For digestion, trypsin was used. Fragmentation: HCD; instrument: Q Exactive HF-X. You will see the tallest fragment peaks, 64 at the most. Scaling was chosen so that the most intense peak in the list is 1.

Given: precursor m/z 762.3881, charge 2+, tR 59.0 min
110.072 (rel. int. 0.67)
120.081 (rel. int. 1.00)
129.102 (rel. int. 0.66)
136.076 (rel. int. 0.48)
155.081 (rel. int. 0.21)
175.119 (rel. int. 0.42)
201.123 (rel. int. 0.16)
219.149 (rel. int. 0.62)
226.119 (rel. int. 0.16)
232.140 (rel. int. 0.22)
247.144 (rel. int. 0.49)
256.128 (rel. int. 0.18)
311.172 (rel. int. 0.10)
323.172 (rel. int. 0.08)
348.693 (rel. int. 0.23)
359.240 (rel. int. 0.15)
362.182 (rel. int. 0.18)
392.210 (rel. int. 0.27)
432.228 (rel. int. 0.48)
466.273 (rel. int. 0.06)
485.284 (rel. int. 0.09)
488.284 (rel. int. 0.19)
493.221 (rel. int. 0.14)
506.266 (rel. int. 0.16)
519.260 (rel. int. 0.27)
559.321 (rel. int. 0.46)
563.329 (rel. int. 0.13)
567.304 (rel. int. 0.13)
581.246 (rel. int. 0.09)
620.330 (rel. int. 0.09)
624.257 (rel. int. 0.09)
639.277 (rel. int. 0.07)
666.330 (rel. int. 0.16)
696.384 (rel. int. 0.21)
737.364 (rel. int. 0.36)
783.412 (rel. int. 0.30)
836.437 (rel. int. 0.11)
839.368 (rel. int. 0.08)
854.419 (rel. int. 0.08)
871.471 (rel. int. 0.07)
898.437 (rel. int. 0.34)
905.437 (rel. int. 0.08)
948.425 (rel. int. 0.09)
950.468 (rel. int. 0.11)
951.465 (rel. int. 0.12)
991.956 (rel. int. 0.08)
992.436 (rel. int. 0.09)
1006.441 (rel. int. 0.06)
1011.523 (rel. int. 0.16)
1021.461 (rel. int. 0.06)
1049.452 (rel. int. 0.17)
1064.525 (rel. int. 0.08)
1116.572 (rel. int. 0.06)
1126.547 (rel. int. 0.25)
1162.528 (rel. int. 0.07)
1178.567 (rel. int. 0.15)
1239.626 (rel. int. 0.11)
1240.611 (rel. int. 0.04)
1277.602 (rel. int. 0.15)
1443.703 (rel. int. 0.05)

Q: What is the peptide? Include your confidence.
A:
- FVVNNNVAFSPGMK (confident, 99%)

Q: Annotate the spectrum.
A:
  120.081 immonium F
  129.102 y1-H2O
  219.149 a2
  247.144 b2
  432.228 y4
  737.364 y7
  519.260 y5
  666.330 y6
  1178.567 y11
  951.465 y9 iso1
  836.437 y8
  950.468 y9
  1064.525 y10
Likely co-fragmented peptide: TGPMGHTYGFIDLDSHAEALR (3+), giving y1 175.119, b3 256.128, y3 359.240, y4 488.284, y5 559.321, y6 696.384, y7 783.412, y8 898.437, y9 1011.523, b10 1049.452, y10 1126.547, b11 1162.528, y11 1239.626